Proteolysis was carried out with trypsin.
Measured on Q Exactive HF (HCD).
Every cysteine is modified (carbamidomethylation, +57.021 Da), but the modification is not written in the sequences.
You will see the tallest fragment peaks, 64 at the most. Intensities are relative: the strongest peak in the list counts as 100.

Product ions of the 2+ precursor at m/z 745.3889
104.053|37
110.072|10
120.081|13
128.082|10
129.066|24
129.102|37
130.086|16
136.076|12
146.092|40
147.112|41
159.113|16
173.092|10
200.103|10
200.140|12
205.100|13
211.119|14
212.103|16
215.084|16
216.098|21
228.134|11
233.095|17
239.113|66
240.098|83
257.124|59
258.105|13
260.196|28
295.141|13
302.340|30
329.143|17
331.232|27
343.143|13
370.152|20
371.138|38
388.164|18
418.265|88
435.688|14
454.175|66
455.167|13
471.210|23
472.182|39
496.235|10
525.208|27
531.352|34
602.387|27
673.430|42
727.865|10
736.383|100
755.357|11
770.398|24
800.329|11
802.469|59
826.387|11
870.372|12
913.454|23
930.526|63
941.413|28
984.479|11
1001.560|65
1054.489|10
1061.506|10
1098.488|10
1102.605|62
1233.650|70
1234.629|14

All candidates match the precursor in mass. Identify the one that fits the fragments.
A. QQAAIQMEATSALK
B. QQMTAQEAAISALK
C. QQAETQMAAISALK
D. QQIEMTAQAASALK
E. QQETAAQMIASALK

It's B: QQMTAQEAAISALK.

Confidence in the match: secure
Identified fragments: 147.112 is y1; 260.196 is y2; 331.232 is y3; 418.265 is y4; 531.352 is y5; 602.387 is y6; 673.430 is y7; 802.469 is y8; 930.526 is y9; 1001.560 is y10; 1102.605 is y11; 1233.650 is y12; 257.124 is b2; 388.164 is b3; 129.102 is y1-H2O; 130.086 is y1-NH3; 239.113 is b2-H2O; 240.098 is b2-NH3; 370.152 is b3-H2O; 371.138 is b3-NH3; 472.182 is b4-NH3; 800.329 is b7-NH3; 870.372 is b8-H2O; 941.413 is b9-H2O; 1054.489 is b10-H2O; 736.383 is precursor-H2O^2; 173.092 is int(TA); 200.103 is int(AQ); 205.100 is int(MT-CO); 215.084 is int(MT-H2O); 233.095 is int(MT); 329.143 is int(AQE); 104.053 is Imm-M